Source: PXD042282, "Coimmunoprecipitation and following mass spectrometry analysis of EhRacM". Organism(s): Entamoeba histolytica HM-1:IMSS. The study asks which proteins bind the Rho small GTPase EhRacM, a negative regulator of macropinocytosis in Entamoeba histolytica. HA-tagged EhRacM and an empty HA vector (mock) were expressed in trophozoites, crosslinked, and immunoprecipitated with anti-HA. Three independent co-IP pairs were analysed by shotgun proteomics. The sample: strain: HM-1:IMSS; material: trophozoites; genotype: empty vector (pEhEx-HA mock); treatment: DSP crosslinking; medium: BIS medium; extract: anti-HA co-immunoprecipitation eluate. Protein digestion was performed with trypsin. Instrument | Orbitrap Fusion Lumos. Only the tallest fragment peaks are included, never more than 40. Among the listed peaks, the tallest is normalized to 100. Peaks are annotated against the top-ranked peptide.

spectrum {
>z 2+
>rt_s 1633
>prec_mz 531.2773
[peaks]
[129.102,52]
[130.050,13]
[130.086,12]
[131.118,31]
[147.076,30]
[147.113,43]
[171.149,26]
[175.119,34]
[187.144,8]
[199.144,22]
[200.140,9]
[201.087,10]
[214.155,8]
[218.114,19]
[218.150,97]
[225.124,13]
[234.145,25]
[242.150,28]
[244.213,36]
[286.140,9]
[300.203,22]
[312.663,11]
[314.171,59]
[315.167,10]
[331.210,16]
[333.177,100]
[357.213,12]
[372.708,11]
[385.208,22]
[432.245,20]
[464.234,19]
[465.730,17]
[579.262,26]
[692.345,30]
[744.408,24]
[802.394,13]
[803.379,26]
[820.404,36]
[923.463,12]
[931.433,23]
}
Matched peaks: 147.113 (y1 +K) | 234.145 (y2 +S) | 464.234 (y4 +TE) | 579.262 (y5 +D) | 692.345 (y6 +I) | 820.404 (y7 +Q) | 242.150 (b2 +IQ) | 129.102 (y1-H2O) | 130.086 (y1-NH3) | 802.394 (y7-H2O) | 803.379 (y7-NH3) | 931.433 (y8-NH3) | 465.730 (y8-H2O(2+)) | 225.124 (b2-NH3) | 214.155 (a2)
First choice: IQQIDTESK (99%)
Calculated monoisotopic mass: 1060.5401 Da
Precursor mass error: -0.0 ppm
Bond coverage: 6 of 8
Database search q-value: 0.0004
Order not fixed by the main ion series: I1-Q2, T6-E7